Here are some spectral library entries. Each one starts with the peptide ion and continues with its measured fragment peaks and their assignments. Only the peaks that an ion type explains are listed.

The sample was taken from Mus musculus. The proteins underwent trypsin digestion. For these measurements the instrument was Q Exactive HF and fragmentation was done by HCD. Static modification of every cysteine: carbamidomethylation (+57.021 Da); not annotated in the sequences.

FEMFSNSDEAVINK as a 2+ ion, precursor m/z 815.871
120.0807 / 0.956 imm(F)
129.1020 / 0.420 y1-H2O
130.0862 / 0.155 y1-NH3
147.1122 / 0.272 y1
201.0869 / 0.056 int EA
228.1332 / 0.059 int IN
244.1295 / 0.093 y2-NH3
249.1223 / 0.662 a2
261.1549 / 0.332 y2
277.1175 / 1.000 b2
374.2376 / 0.248 y3
408.1574 / 0.152 b3
473.3061 / 0.110 y4
989.4838 / 0.056 y9
1076.5225 / 0.204 y10
Match probability: 99%

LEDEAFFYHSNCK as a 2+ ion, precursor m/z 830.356
120.0807 / 0.372 imm(F)
129.1020 / 0.600 y1-H2O
136.0753 / 0.350 imm(Y)
147.1122 / 0.403 y1
215.1384 / 1.000 a2
243.1329 / 0.796 b2
307.1432 / 0.255 y2
316.1129 / 0.595 int DEA
358.1593 / 0.598 b3
508.2137 / 0.584 y4
645.2747 / 0.838 y5
808.3367 / 0.558 y6
955.4060 / 0.560 y7
1102.4745 / 0.416 y8
Match probability: 99%

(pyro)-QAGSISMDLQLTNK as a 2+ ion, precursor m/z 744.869
129.1014 / 1.000 y1-H2O
130.0855 / 0.457 y1-NH3
147.1121 / 0.635 y1
155.0806 / 0.249 a2
183.0752 / 0.151 b2
216.0972 / 0.161 int AGS
261.1546 / 0.178 y2
299.1326 / 0.144 a4
309.1159 / 0.544 b4-H2O
327.1280 / 0.523 b4
334.1044 / 0.140 int SMD
362.2022 / 0.493 y3
475.2829 / 0.198 y4
962.4811 / 0.147 y8
1049.5171 / 0.204 y9
Match probability: 99%